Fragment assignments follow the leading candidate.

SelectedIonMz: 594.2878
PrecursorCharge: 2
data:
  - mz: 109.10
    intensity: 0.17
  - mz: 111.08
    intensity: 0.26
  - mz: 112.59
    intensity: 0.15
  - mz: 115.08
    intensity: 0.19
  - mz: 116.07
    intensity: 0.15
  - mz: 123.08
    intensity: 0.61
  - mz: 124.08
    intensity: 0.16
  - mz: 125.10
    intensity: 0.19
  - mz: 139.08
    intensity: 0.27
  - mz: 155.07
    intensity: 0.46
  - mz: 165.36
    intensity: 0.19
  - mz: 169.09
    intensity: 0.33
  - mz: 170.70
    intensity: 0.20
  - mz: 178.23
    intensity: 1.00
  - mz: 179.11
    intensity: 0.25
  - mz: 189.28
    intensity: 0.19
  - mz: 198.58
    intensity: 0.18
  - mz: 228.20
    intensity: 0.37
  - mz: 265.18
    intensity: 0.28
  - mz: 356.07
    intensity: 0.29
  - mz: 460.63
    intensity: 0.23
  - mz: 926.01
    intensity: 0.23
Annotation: none made
Suggested sequence: unassigned
Observed mass: 1186.561 Da

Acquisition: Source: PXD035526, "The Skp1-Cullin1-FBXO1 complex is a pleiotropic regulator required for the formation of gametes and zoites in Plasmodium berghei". This sample is of Plasmodium berghei anka origin. Sample details: strain: ANKA; extract: anti-HA co-immunoprecipitation. Fragment masses are of low resolution, good to about 0.5 m/z.